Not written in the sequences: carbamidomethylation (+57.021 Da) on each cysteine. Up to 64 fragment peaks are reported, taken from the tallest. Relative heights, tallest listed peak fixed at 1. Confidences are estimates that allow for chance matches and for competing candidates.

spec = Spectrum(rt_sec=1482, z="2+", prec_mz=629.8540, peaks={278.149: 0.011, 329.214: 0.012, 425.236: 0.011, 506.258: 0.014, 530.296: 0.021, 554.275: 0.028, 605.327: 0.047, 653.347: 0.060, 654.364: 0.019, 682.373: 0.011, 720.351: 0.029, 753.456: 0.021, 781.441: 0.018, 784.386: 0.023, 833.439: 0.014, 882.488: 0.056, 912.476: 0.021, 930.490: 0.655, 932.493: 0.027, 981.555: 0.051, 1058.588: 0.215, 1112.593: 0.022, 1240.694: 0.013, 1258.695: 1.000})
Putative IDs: {"SLKPLDVEVMK": "firm, 99%"}
Modified residues: none; Elemental formula: C56H99N13O17S; Calculated monoisotopic mass: 1257.7003 Da; Error: -5.4 ppm; Explained intensity: 95%; Backbone bonds with an ion: 9 of 10; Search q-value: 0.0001; Protein: Septin-type G domain-containing protein (PDIGIT_LOCUS218, A0A9W4TZ78); Measured neutral mass: 1257.693 Da; Order not shown by the fragments: S1-L2
Fragment assignments: 278.15 [y2] | 506.26 [y4] | 605.33 [y5] | 720.35 [y6] | 833.44 [y7] | 930.49 [y8] | 1058.59 [y9] | 329.21 [b3] | 753.46 [b7] | 882.49 [b8] | 981.56 [b9] | 1112.59 [b10] | 912.48 [y8-H2O] | 1258.70 [precursor] | 425.24 [int(PLDV)] | 554.28 [int(PLDVE)] | 653.35 [int(PLDVEV)]

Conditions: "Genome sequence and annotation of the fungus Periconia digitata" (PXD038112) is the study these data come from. The sample was obtained from Periconia digitata. Conditions of this sample: strain: Y3 (CNCM I-4278); material: mycelium. Proteins were digested with trypsin. Mass spectrometer: timsTOF Pro.